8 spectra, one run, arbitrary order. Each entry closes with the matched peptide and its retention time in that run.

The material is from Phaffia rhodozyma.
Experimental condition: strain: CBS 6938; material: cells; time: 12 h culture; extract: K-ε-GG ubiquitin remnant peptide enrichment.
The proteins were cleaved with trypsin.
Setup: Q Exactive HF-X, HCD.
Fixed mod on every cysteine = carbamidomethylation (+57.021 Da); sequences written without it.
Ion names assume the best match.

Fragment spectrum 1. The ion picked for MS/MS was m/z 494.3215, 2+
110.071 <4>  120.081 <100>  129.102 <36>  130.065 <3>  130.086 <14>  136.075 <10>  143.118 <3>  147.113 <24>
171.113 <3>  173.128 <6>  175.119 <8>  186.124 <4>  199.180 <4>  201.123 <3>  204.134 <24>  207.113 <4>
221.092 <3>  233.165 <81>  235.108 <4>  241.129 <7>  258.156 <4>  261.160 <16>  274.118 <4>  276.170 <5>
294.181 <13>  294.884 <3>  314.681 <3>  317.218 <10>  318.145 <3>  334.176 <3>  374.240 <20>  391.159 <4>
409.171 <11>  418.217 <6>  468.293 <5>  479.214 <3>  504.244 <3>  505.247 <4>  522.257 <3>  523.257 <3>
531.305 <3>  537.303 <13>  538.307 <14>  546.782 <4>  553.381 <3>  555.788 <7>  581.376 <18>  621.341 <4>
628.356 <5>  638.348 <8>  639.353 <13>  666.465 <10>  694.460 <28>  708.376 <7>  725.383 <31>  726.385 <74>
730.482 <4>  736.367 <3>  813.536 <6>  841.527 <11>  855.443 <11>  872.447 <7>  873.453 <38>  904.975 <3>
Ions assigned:
  147.113 y_1
  294.181 y_2
  317.218 y_5^2
  730.482 y_6
  258.156 b_2
  468.293 b_4
  581.376 b_5
  694.460 b_6
  841.527 b_7
  129.102 y_1-18
  130.086 y_1-17
  276.170 y_2-18
  241.129 b_2-17
  553.381 a_5
  666.465 a_6
  813.536 a_7
  120.081 imm. F
Candidates, best first:
1. TRPILLFK (0.99)
Probable second peptide in the scan: IFSTYGLGK, 2+, precursor 493.27. Ions: y_2 204.134, b_2 261.160, y_4 374.240, y_5 537.303, y_6 638.348, y_7 725.383, y_8 872.447
Eluted at 59.0 min

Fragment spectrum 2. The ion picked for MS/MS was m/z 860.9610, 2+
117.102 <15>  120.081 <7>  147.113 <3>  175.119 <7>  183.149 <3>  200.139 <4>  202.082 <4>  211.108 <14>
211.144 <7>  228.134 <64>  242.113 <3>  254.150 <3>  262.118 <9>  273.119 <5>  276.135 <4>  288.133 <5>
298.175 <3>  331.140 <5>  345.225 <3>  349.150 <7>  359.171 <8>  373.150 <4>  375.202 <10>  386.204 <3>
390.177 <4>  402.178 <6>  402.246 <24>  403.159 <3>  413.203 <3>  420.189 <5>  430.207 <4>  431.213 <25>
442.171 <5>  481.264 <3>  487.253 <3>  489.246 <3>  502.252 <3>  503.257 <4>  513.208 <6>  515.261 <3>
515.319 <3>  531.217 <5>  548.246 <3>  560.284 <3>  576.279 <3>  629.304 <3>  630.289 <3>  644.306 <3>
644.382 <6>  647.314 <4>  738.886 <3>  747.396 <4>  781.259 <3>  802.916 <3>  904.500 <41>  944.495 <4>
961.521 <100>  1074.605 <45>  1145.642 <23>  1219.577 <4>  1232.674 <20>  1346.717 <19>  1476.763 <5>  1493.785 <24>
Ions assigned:
  175.119 y_1
  345.225 y_3
  402.246 y_4
  644.382 y_5
  904.500 y_7
  961.521 y_8
  481.264 y_8^2
  1074.605 y_9
  1145.642 y_10
  1232.674 y_11
  1346.717 y_12
  1493.785 y_13
  747.396 y_13^2
  228.134 b_2
  375.202 b_3
  489.246 b_4
  576.279 b_5
  647.314 b_6
  944.495 y_8-17
  1476.763 y_13-17
  738.886 y_13-17^2
  802.916 y_14-17^2
  211.108 b_2-17
  629.304 b_6-18
  630.289 b_6-17
  200.139 a_2
  202.082 int(NS)
  262.118 int(FN)
  273.119 int(NSA)
  276.135 int(QF)
  331.140 int(FNS-18)
  349.150 int(FNS)
  386.204 int(NSAL)
  390.177 int(QFN)
  420.189 int(FNSA)
  560.284 int(GPYK[+114.0429])
  120.081 imm. F
Candidates, best first:
1. VQFNSALGPYK[+114.0429]GGLR (0.99)
Eluted at 66.5 min

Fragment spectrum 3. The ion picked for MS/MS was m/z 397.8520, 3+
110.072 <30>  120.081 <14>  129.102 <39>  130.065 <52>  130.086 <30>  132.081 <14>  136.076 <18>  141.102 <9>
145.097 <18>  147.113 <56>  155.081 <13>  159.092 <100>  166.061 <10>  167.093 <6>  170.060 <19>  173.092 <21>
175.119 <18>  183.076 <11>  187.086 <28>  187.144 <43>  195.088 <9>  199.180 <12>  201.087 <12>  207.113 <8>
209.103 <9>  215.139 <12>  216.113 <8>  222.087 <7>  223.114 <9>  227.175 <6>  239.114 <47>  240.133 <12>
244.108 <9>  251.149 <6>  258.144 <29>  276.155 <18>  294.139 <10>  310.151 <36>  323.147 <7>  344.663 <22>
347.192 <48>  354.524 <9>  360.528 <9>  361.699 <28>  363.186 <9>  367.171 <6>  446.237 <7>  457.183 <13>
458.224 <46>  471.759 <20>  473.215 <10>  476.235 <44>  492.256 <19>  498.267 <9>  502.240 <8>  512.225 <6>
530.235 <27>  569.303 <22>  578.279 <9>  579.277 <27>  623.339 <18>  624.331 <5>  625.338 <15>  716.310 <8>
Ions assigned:
  147.113 y_1
  276.155 y_2
  347.192 y_3
  476.235 y_4
  239.114 b_2
  310.151 b_3
  473.215 b_4
  530.235 b_5
  716.310 b_6
  129.102 y_1-18
  130.086 y_1-17
  258.144 y_2-18
  458.224 y_4-18
  323.147 y_5-17^2
  512.225 b_5-18
  502.240 a_5
  173.092 int(EA-28)
  183.076 int(EA-18)
  201.087 int(EA)
  209.103 int(HA)
  216.113 int(GW-28)
  244.108 int(GW)
  110.072 imm. H
  136.076 imm. Y
  159.092 imm. W
Candidates, best first:
1. THAYGWEAEK (0.99)
Eluted at 27.6 min

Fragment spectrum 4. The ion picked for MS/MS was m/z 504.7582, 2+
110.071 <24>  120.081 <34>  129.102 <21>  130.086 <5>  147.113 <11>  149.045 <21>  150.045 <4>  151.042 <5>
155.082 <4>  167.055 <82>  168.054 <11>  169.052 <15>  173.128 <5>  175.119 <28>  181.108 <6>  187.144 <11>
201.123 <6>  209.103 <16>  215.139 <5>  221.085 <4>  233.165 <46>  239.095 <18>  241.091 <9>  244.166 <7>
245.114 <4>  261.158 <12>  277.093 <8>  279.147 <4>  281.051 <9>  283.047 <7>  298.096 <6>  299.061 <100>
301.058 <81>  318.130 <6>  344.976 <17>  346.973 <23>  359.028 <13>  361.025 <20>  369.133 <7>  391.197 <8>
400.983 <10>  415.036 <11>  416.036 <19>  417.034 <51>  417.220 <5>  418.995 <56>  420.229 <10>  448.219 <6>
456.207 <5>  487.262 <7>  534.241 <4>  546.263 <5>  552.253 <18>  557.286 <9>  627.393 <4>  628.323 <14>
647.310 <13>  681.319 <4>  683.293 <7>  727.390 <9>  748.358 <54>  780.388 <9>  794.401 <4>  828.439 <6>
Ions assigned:
  175.119 y_1
  417.220 y_3
  546.263 y_4
  647.310 y_5
  748.358 y_6
  261.158 b_2
  233.165 a_2
  120.081 imm. F
Candidates, best first:
1. FITTENQR (0.99)
Probable second peptide in the scan: HAQTNMTVAHCLK, 3+, precursor 504.25. Ions: y_1 147.113, b_2 209.103, y_3 420.229, b_5 552.253, y_4 557.286, y_5 628.323, b_6 683.293, y_6 727.390, y_7 828.439
Eluted at 22.0 min

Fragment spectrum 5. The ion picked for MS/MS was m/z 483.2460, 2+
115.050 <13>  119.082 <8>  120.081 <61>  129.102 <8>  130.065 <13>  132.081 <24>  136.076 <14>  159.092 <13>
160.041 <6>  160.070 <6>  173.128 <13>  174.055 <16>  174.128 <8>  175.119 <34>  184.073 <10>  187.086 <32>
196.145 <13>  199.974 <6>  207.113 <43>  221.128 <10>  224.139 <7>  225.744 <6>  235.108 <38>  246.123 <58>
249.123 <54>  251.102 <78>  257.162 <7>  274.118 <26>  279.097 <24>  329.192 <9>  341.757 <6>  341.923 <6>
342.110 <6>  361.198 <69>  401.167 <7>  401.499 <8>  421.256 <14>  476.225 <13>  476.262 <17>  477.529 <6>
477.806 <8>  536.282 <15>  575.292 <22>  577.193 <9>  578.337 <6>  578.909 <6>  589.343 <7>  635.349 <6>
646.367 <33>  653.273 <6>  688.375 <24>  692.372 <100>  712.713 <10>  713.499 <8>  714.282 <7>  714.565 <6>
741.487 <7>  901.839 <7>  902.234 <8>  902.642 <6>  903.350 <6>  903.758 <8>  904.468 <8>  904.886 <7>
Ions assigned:
  175.119 y_1
  421.256 y_3
  536.282 y_4
  635.349 y_5
  692.372 y_6
  274.118 b_2
  257.162 y_2-17
  246.123 a_2
  120.081 imm. F
  159.092 imm. W
Candidates, best first:
1. SWGVDFVR (0.99)
Eluted at 77.5 min

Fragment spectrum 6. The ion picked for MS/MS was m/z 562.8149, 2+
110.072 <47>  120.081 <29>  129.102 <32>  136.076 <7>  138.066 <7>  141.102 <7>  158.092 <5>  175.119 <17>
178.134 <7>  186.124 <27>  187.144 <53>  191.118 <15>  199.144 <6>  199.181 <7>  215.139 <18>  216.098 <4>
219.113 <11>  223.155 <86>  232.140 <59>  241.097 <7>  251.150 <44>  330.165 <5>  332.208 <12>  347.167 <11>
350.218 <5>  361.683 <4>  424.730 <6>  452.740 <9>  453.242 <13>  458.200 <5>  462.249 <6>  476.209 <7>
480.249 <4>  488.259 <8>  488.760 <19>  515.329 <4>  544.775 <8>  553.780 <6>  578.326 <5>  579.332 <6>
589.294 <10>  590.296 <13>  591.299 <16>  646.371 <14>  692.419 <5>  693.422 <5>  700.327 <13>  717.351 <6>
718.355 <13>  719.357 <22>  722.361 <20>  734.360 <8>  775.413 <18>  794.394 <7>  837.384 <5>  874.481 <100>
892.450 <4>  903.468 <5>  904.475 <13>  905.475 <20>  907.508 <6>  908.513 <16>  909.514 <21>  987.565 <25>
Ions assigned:
  175.119 y_1
  515.329 y_4
  646.371 y_5
  775.413 y_6
  874.481 y_7
  987.565 y_8
  251.150 b_2
  350.218 b_3
  158.092 y_1-17
  332.208 b_3-18
  223.155 a_2
  110.072 imm. H
Candidates, best first:
1. HIVEMLINR (0.99)
Eluted at 56.5 min

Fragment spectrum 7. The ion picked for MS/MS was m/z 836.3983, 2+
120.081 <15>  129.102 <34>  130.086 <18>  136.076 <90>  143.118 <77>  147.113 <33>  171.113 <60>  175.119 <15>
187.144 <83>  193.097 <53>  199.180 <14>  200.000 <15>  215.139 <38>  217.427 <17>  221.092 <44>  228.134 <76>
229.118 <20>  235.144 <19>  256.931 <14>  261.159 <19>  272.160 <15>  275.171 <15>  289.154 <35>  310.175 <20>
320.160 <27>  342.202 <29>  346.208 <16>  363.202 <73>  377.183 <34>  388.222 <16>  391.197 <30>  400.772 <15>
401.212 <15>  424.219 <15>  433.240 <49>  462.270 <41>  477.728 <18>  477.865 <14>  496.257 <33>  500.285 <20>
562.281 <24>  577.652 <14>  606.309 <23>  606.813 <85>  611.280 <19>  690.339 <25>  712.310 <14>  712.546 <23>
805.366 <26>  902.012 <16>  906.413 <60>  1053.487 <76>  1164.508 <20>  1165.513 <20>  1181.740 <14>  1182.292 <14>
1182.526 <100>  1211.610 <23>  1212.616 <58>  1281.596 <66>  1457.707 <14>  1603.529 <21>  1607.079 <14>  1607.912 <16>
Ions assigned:
  147.113 y_1
  275.171 y_2
  346.208 y_3
  433.240 y_4
  562.281 y_5
  690.339 y_6
  805.366 y_7
  906.413 y_8
  1053.487 y_9
  1182.526 y_10
  1281.596 y_11
  171.113 b_2
  228.134 b_3
  391.197 b_4
  129.102 y_1-18
  130.086 y_1-17
  1164.508 y_10-18
  143.118 a_2
  363.202 a_4
  193.097 int(GY-28)
  221.092 int(GY)
  229.118 int(VE)
  320.160 int(GYV)
  120.081 imm. F
  136.076 imm. Y
  1165.513 y_10-18 isotope
Candidates, best first:
1. GIGYVEFTDQESAQK (0.99)
Eluted at 67.0 min

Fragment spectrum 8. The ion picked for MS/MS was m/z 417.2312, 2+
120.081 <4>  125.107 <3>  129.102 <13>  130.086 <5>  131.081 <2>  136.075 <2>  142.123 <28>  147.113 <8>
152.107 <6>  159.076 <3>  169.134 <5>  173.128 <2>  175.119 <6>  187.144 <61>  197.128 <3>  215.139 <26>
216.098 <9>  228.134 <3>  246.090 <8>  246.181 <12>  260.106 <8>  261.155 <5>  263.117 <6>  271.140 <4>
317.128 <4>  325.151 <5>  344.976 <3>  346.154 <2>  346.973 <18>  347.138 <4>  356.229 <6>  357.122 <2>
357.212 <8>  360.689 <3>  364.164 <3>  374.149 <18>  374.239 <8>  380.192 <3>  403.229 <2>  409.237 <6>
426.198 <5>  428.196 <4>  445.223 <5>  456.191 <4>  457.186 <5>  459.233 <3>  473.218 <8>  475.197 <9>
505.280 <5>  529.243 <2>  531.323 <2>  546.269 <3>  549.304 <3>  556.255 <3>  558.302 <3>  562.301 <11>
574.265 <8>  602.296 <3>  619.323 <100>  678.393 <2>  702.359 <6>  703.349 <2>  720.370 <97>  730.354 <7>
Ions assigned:
  147.113 y_1
  246.181 y_2
  374.239 y_3
  505.280 y_4
  562.301 y_5
  619.323 y_6
  720.370 y_7
  360.689 y_7^2
  215.139 b_2
  129.102 y_1-18
  130.086 y_1-17
  356.229 y_3-18
  357.212 y_3-17
  602.296 y_6-17
  702.359 y_7-18
  703.349 y_7-17
  197.128 b_2-18
  187.144 a_2
  131.081 int(TG-28)
  159.076 int(TG)
  216.098 int(TGG)
  228.134 int(QV)
  246.090 int(GGM)
  260.106 int(MQ)
  317.128 int(GMQ)
  347.138 int(TGGM)
  374.149 int(GGMQ)
Candidates, best first:
1. ITGGMQVK (0.99)
Eluted at 19.3 min